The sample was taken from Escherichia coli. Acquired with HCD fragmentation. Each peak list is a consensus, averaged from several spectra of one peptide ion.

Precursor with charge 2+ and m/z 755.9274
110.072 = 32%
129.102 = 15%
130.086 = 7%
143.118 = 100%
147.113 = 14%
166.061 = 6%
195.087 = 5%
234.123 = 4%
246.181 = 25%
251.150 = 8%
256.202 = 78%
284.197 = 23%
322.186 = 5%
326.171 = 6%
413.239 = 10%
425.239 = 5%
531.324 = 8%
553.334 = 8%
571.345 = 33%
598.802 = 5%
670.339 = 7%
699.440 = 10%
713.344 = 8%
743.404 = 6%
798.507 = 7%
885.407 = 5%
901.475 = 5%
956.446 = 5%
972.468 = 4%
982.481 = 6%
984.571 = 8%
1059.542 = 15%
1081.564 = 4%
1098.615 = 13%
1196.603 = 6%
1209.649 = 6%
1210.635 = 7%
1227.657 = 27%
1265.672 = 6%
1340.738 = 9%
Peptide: (cam)-ILENGEVKPLDVK (99%)
Formula: C67H115N17O22 | Matched intensity: 76% | Source protein: Co-chaperonin GroES (groES, P0A6F9)
Interpreted peaks: 129.102 is y1-H2O; 130.086 is y1-NH3; 143.118 is a1; 147.113 is y1; 246.181 is y2; 256.202 is a2; 284.197 is b2; 326.171 is int PLD; 413.239 is b3; 425.239 is int PLDV; 553.334 is y5-H2O; 571.345 is y5; 699.440 is y6; 713.344 is b6; 798.507 is y7; 984.571 is y9; 1098.615 is y10; 1209.649 is y11-H2O; 1210.635 is y11-NH3; 1227.657 is y11; 1265.672 is b11; 1340.738 is y12